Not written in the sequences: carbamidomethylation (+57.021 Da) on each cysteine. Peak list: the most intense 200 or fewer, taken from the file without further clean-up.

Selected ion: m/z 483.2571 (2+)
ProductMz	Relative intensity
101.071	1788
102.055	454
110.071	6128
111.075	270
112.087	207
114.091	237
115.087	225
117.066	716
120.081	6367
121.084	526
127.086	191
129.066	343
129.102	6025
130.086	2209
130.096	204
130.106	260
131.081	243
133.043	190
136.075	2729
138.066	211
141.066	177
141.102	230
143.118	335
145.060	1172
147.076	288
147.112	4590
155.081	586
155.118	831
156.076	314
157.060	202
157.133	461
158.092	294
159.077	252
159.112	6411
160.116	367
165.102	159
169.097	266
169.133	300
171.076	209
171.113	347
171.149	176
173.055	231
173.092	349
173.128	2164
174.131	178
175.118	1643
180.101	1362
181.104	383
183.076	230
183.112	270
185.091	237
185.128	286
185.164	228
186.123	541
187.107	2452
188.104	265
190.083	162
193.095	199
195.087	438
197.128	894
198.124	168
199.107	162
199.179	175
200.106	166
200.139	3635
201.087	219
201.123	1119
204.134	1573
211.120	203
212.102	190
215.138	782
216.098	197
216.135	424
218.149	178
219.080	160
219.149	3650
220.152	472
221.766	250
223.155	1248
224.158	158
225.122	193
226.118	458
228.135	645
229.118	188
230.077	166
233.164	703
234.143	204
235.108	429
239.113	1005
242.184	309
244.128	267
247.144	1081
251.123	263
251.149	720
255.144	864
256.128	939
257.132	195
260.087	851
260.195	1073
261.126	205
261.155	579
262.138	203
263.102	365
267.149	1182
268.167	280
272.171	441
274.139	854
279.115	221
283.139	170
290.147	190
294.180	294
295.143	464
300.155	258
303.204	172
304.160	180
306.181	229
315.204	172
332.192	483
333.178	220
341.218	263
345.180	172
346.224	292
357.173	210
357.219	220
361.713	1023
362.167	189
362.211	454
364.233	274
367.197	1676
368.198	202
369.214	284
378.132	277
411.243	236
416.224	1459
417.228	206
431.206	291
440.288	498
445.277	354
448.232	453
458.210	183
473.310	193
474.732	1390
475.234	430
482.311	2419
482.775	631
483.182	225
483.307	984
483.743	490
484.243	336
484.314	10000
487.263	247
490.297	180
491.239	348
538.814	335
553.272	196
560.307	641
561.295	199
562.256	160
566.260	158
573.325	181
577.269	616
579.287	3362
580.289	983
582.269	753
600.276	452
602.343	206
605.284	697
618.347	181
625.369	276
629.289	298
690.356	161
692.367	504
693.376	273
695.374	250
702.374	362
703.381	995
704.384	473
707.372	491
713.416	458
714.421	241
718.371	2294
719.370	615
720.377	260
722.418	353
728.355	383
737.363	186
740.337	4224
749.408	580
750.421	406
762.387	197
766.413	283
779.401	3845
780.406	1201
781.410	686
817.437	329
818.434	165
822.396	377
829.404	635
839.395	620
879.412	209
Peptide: SVSIYGSPR - confident
Share of listed intensity explained: 20%; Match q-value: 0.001
Peak annotations: 175.118 y1; 272.171 y2; 416.224 y4; 579.287 y5; 290.147 y5++; 692.367 y6; 779.401 y7; 187.107 b2; 274.139 b3; 158.092 y1-NH3; 255.144 y2-NH3; 562.256 y5-NH3; 169.097 b2-H2O; 256.128 b3-H2O; 369.214 b4-H2O; 159.112 a2; 112.087 immonium R-NH3; 136.075 immonium Y; 160.116 a2 13C; 257.132 b3-H2O 13C; 417.228 y4 13C; 580.289 y5 13C; 693.376 y6 13C; 780.406 y7 13C; 781.410 y7 13C2

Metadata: Derived from Arabidopsis thaliana. Conditions of this sample: material: anthers; time: flower stage 12-15; genotype: QQS overexpression (35S:QQS-Flag); extract: anti-FLAG immunoprecipitation. The proteins underwent trypsin digestion. Spectra were acquired by HCD fragmentation; the instrument was LTQ.